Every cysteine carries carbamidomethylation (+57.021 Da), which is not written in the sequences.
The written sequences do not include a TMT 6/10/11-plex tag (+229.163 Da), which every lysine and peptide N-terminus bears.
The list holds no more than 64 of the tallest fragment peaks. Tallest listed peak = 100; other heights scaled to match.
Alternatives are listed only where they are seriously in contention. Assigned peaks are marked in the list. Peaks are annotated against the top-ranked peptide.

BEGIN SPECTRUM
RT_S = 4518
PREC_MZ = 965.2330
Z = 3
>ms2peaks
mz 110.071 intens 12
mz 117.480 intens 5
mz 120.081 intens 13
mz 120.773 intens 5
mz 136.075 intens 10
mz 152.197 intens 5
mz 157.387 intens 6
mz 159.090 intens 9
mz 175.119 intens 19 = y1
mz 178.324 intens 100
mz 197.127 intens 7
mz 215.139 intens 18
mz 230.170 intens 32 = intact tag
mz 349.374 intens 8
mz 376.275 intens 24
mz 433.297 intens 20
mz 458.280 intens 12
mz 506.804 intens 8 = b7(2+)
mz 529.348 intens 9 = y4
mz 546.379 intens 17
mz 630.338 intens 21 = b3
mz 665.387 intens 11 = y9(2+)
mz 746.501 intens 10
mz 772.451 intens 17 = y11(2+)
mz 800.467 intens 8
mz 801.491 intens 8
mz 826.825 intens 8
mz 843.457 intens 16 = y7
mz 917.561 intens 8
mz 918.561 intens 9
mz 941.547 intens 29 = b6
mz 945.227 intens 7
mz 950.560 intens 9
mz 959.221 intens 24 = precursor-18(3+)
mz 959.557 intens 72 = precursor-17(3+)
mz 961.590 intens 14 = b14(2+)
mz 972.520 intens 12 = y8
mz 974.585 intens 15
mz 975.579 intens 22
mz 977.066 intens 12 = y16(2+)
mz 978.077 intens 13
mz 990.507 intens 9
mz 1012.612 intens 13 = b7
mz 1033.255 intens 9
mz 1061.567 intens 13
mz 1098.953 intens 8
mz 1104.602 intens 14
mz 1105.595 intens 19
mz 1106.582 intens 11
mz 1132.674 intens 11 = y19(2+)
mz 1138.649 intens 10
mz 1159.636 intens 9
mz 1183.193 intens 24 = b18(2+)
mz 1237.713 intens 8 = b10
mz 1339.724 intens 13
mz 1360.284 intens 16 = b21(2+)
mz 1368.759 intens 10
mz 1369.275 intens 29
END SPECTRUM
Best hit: REDLVVAPAGITLKEANEILQR 90%
Mods: only the fixed ones
Chemical formula: C122[13C]8H223N33[15N]2O38
Mass error: -1.1 ppm
Share of listed intensity explained: 40%
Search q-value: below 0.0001
Species: Homo sapiens
Stretches of unproven order: R1-D3, L4-V6, P8-G10, T12-L13, A16-E18, I19-Q21

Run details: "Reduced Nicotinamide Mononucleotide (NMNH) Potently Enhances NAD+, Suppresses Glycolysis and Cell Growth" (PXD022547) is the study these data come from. The sample originates from Homo sapiens. The sample: material: cultured cells. The digesting enzyme was trypsin. The instrument in this experiment was Orbitrap Fusion Lumos; ions were fragmented by HCD.